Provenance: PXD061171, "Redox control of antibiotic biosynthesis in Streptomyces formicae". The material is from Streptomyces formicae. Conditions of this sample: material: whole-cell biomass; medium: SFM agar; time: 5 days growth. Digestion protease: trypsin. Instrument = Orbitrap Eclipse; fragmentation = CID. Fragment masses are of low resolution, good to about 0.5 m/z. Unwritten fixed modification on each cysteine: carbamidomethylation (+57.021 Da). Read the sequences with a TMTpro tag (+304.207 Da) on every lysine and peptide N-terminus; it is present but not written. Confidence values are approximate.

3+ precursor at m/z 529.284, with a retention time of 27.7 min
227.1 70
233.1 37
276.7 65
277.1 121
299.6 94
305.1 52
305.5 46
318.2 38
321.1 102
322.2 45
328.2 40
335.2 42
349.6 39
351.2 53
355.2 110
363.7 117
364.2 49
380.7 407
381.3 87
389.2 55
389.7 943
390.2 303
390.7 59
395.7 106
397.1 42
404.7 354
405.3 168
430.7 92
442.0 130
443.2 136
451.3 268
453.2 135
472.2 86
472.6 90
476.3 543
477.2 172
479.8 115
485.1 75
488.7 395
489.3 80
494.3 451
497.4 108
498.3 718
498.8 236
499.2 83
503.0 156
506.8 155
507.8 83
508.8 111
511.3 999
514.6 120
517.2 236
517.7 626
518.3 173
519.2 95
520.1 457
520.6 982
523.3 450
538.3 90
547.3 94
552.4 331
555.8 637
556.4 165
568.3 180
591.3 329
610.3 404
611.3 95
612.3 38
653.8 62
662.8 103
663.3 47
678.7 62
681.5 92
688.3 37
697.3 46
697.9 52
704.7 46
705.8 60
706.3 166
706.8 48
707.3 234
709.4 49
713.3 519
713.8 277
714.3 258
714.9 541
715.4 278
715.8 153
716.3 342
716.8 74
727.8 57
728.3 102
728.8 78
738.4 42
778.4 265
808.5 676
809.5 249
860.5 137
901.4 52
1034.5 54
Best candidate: HRQPGDDITSR (0.99)
Modifications: only the fixed ones
Elemental formula: C59[13C]7H109N21[15N]2O22
Calculated monoisotopic mass: 1584.8293 Da
Explained intensity: 18%
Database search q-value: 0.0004
Observed mass: 1584.830 Da
Order not shown by the fragments: H1-Q3, P4-D6, I8-T9, S10-R11
Annotation:
* 498.3 = b6²⁺
* 555.8 = b7²⁺
* 476.3 = y4
* 523.3 = p-H2O³⁺
* 591.3 = y5
* 477.2 = y4 13C
* 706.3 = y6 or b10²⁺
* 860.5 = y8
* 363.7 = b3²⁺
* 662.8 = b9²⁺
* 430.7 = y8²⁺
* 709.4 = b3-NH3